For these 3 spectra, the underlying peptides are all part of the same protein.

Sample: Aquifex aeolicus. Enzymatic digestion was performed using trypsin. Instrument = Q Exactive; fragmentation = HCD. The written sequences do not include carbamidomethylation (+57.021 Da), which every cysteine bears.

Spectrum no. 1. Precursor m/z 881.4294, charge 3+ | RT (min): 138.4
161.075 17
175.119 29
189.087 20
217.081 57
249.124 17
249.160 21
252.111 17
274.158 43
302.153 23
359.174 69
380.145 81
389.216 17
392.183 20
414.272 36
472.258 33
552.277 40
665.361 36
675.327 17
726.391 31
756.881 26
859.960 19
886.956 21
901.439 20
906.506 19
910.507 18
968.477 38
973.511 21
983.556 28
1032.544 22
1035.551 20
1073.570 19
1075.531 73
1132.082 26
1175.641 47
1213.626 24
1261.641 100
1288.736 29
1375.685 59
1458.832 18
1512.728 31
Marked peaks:
ion	m/z
y1	175.119
y3	389.216
y4	552.277
y5	665.361
y7	906.506
y8	1035.551
y10	1261.641
y11	1375.685
y12	1512.728
y12²⁺	756.881
y14²⁺	886.956
y15²⁺	968.477
y17²⁺	1075.531
y18²⁺	1132.082
b2	217.081
b3	380.145
a2	189.087
internal HN	252.111
internal DYI	392.183
Likeliest peptide: TDYIDVYFLHNPEEQLLYVDR (confident, 99%)

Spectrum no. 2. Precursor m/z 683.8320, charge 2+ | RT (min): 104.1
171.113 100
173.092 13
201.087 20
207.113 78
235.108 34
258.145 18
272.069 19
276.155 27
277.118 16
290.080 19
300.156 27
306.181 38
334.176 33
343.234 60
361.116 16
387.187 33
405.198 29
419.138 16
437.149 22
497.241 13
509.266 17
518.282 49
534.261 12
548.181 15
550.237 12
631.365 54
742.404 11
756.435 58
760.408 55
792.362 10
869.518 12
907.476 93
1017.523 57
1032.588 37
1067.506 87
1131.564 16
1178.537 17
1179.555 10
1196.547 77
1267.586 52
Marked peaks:
ion	m/z
y2	276.155
y3	405.198
y4	518.282
y5	631.365
y6	760.408
y7	907.476
y8	1067.506
y8²⁺	534.261
y9	1196.547
y10	1267.586
b2	171.113
b3	300.156
y2-H2O	258.145
y3-H2O	387.187
y6-H2O	742.404
y9-H2O	1178.537
internal AE-CO	173.092
internal AE	201.087
internal EC-H2O	272.069
internal FE	277.118
internal EC	290.080
internal AEC	361.116
internal ECF-H2O	419.138
internal ECF	437.149
Likeliest peptide: VAECFELLEEK (confident, 99%)

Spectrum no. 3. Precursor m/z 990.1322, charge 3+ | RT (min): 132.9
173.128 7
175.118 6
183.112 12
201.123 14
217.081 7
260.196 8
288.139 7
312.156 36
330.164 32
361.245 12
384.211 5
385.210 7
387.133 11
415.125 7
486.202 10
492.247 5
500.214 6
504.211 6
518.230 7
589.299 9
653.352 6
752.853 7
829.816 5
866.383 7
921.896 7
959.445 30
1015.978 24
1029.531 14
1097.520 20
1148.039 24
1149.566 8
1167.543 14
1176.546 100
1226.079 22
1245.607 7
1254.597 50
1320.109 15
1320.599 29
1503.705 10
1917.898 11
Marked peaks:
ion	m/z
y2	260.196
y3	361.245
y5	653.352
y8	1029.531
y10	1245.607
y12	1503.705
y16	1917.898
y16²⁺	959.445
y17²⁺	1015.978
y18²⁺	1097.520
y19²⁺	1148.039
y20²⁺	1176.546
y21²⁺	1226.079
y22²⁺	1254.597
y23²⁺	1320.109
b2	201.123
b3	330.164
b5	518.230
y20-H2O²⁺	1167.543
b2-H2O	183.112
b3-H2O	312.156
b5-H2O	500.214
a2	173.128
internal SE	217.081
internal MGV	288.139
y23²⁺ iso1	1320.599
Likeliest peptide: LSEMGVGTYLGELDEETDRGYYETIK (confident, 99%)

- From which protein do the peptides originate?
  NADP-dependent oxidoreductase domain-containing protein (aq_323, O66660).

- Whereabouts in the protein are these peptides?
  LSEMGVGTYLGELDEETDRGYYETIK (11-36), TDYIDVYFLHNPEEQLLYVDR (136-156), VAECFELLEEK (163-173).

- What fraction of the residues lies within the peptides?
  That is 58 of 336 residues, so 17%.